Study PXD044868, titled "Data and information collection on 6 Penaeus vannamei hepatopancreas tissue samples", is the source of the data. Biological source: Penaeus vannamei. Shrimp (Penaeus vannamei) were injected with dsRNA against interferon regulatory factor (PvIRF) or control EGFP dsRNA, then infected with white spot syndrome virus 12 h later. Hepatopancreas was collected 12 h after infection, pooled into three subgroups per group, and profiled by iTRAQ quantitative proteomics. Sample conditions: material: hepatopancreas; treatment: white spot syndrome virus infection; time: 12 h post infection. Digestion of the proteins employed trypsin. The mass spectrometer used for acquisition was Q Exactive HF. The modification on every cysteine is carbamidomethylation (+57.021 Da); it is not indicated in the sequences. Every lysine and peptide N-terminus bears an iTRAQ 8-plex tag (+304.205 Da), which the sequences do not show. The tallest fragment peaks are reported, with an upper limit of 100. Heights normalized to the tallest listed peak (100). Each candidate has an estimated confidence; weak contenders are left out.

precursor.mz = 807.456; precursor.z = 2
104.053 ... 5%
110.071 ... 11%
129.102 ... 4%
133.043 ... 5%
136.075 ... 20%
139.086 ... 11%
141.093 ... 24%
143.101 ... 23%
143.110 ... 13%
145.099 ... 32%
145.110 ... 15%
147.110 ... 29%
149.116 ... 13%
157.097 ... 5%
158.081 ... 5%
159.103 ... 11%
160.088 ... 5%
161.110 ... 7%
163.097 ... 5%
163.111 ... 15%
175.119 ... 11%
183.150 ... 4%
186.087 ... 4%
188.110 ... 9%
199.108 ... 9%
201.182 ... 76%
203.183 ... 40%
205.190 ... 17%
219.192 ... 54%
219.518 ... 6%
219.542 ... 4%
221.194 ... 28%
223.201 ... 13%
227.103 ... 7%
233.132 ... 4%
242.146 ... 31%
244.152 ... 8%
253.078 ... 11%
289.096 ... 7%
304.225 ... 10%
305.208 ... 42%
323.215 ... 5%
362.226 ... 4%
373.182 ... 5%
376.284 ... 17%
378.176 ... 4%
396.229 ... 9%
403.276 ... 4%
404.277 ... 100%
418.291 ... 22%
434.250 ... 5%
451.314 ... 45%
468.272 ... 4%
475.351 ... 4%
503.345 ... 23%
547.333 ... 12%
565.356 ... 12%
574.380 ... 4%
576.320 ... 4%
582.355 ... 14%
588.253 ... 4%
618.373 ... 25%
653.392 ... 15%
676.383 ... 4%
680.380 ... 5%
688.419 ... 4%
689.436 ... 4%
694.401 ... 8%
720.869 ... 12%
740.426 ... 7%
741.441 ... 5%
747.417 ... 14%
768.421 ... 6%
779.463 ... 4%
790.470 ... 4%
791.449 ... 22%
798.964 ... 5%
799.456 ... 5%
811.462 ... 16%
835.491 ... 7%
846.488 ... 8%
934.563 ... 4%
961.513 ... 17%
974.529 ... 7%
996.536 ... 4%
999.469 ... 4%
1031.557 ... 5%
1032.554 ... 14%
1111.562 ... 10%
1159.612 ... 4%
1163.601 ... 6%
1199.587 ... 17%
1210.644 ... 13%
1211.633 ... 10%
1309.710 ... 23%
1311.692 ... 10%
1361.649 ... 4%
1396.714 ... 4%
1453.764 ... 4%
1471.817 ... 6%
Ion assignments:
m/z 451.314: y1+
m/z 582.355: y2+
m/z 653.392: y3+
m/z 768.421: y4+
m/z 434.250: y5++
m/z 996.536: y6+
m/z 1111.562: y7+
m/z 1210.644: y8+
m/z 404.277: b1+
m/z 503.345: b2+
m/z 618.373: b3+
m/z 747.417: b4+
m/z 846.488: b5+
m/z 961.513: b6+
m/z 1032.554: b7+
m/z 1163.601: b8+
m/z 376.284: a1+
m/z 475.351: a2+
m/z 104.053: imm M
Peptide candidates: {"VVDEVDAMK": "99%"}
Chemical formula: C56[13C]14H120N16[15N]2O22S | Calculated monoisotopic mass: 1612.8956 Da | Cleavages seen: 8 of 8 | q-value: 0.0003 | Protein match: Thioredoxin domain-containing protein (C7M84_013348, A0A3R7NWA5) | Precursor neutral mass: 1612.897 Da